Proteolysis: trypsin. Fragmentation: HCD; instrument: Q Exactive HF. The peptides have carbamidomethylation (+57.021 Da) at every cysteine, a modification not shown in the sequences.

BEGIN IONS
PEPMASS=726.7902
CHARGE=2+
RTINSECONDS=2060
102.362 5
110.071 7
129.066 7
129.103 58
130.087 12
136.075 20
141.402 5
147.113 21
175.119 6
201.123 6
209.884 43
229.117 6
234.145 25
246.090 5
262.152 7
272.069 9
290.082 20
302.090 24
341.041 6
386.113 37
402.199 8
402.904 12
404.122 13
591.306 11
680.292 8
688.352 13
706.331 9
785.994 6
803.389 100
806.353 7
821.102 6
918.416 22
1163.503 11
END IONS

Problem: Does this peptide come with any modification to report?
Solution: Yes, the peptide carries deamidation on N7.

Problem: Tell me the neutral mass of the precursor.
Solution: Multiplying (m/z − 1.00728) by 2 gives a neutral mass of 1451.566 Da.

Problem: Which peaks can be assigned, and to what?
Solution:
ion	m/z
y1	175.119
internal TV	201.123
internal NM	246.090
y2	262.152
b2-H2O	272.069
b2	290.082
b3-H2O	386.113
y7 2+	402.199
b3	404.122
y5	591.306
y6	706.331
y7	803.389
y8	918.416
y10	1163.503

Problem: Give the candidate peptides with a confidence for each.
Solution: ECNMDPN(deam)ETVSR
Probability: 0.98
Could also be: nothing close

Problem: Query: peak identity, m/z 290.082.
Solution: Identity of m/z 290.082: b2 - the first 2 residues (EC), charge 1+.

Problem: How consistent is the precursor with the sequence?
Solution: The calculated value is m/z 726.7901, and the resulting error is +0.1 ppm.